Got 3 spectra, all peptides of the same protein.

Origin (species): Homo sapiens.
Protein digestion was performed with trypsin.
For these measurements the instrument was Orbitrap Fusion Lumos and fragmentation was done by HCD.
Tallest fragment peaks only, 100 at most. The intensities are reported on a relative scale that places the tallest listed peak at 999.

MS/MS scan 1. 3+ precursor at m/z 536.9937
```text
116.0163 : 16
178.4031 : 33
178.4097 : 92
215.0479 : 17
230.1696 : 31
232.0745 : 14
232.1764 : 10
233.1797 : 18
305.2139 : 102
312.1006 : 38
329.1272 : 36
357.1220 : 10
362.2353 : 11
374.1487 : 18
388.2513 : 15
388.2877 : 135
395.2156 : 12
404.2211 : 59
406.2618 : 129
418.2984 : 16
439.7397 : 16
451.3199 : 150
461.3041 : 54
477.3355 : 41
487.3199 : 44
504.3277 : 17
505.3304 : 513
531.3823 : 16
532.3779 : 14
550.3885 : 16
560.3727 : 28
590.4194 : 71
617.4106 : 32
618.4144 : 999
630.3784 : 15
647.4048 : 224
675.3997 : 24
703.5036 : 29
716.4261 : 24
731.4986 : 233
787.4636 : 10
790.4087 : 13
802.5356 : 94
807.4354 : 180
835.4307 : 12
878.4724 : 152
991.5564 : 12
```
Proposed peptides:
1. [TMTpro]-TVLIAC[Carbamidomethyl]N[Ammonia-loss]VK[TMTpro] - probable
Peak identities:
451.3199: y1 +K[TMTpro]
550.3885: y2 +V
647.4048: y3 +N[Ammonia-loss]
807.4354: y4 +C[Carbamidomethyl]
404.2211: y4++
878.4724: y5 +A
439.7397: y5++
991.5564: y6 +I
406.2618: b1 +[TMTpro]-T
505.3304: b2 +V
618.4144: b3 +L
731.4986: b4 +I
802.5356: b5 +A
532.3779: y2-H2O
630.3784: y3-NH3
790.4087: y4-NH3
487.3199: b2-H2O
477.3355: a2
590.4194: a3
703.5036: a4
232.0745: int AC[Carbamidomethyl]
357.1220: int C[Carbamidomethyl]N[Ammonia-loss]V
305.2139: whole tag

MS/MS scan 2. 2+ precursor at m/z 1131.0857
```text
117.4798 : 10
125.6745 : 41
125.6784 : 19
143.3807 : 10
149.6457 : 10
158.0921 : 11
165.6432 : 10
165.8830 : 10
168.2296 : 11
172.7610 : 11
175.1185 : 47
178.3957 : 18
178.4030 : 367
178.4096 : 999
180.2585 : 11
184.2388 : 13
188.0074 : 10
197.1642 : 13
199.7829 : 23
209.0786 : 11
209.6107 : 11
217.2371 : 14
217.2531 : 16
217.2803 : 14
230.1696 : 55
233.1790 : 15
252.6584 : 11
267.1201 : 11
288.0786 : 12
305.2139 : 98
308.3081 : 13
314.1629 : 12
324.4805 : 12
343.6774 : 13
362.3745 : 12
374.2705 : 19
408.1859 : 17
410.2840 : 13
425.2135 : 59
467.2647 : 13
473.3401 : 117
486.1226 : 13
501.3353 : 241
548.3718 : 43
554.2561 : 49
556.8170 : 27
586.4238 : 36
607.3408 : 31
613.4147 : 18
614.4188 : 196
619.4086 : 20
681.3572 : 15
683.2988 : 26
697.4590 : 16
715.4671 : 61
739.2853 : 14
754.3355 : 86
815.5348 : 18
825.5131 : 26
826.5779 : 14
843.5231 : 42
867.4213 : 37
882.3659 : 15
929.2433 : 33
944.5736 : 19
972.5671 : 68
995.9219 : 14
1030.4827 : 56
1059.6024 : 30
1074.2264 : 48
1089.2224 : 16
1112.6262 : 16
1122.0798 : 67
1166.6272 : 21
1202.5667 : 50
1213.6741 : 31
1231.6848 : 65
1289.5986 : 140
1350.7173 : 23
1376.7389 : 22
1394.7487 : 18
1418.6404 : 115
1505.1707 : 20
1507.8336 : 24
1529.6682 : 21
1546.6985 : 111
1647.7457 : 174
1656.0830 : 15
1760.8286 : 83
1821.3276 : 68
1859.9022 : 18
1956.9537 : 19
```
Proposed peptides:
1. [TMTpro]-PVLTQESATYIAEEYSR - confident
Peak identities:
175.1185: y1 +R
425.2135: y3 +YS
554.2561: y4 +E
683.2988: y5 +E
754.3355: y6 +A
867.4213: y7 +I
1030.4827: y8 +Y
1202.5667: y10 +AT
1289.5986: y11 +S
1418.6404: y12 +E
1546.6985: y13 +Q
1647.7457: y14 +T
1760.8286: y15 +L
1859.9022: y16 +V
501.3353: b2 +[TMTpro]-PV
614.4188: b3 +L
715.4671: b4 +T
843.5231: b5 +Q
972.5671: b6 +E
1059.6024: b7 +S
1231.6848: b9 +AT
1394.7487: b10 +Y
1507.8336: b11 +I
158.0921: y1-NH3
408.1859: y3-NH3
1529.6682: y13-NH3
697.4590: b4-H2O
825.5131: b5-H2O
1112.6262: b8-H2O
1213.6741: b9-H2O
1376.7389: b10-H2O
374.2705: a1
473.3401: a2
586.4238: a3
815.5348: a5
944.5736: a6
1122.0798: p-H2O++
305.2139: whole tag

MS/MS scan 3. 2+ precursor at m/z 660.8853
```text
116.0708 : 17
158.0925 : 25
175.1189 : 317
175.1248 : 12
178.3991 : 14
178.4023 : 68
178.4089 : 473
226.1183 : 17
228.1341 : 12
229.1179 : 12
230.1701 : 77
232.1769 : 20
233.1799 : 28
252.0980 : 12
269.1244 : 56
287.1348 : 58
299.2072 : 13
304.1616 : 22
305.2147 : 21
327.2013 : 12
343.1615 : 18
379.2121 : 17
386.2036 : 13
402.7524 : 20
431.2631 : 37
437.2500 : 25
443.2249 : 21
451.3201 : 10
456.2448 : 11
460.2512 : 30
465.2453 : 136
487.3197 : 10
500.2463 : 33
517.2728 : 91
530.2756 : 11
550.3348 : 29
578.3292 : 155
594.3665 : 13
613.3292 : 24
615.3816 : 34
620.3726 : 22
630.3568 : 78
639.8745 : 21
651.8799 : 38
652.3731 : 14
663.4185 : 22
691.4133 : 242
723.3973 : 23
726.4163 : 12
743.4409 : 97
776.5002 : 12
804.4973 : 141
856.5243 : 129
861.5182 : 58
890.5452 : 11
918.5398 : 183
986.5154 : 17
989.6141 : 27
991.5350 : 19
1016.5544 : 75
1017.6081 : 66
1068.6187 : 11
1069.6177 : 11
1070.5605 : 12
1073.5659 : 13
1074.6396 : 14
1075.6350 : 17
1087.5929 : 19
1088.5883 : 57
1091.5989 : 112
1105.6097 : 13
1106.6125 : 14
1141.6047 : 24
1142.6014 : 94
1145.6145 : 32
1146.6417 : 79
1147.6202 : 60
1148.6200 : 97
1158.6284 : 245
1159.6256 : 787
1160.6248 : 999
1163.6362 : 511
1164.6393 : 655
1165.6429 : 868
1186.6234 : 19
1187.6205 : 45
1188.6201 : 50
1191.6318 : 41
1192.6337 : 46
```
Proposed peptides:
1. [TMTpro]-C[Carbamidomethyl]LLLGGVER - confident
Peak identities:
175.1189: y1 +R
304.1616: y2 +E
460.2512: y4 +GV
517.2728: y5 +G
630.3568: y6 +L
743.4409: y7 +L
856.5243: y8 +L
465.2453: b1 +[TMTpro]-C[Carbamidomethyl]
578.3292: b2 +L
691.4133: b3 +L
804.4973: b4 +L
861.5182: b5 +G
918.5398: b6 +G
1017.6081: b7 +V
1146.6417: b8 +E
158.0925: y1-NH3
287.1348: y2-NH3
386.2036: y3-NH3
443.2249: y4-NH3
500.2463: y5-NH3
613.3292: y6-NH3
726.4163: y7-NH3
437.2500: a1
550.3348: a2
663.4185: a3
776.5002: a4
890.5452: a6
989.6141: a7
651.8799: p-H2O++
652.3731: p-NH3++
228.1341: int LGG
327.2013: int LGGV
343.1615: int GGVE
305.2147: whole tag

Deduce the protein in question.
DNA replication licensing factor MCM3 (MCM3, P25205).

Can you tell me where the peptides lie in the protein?
TVLIACNVK (258-266), CLLLGGVER (319-327), PVLTQESATYIAEEYSR (580-596).

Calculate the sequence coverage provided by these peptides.
35 of 808 residues; coverage 4%.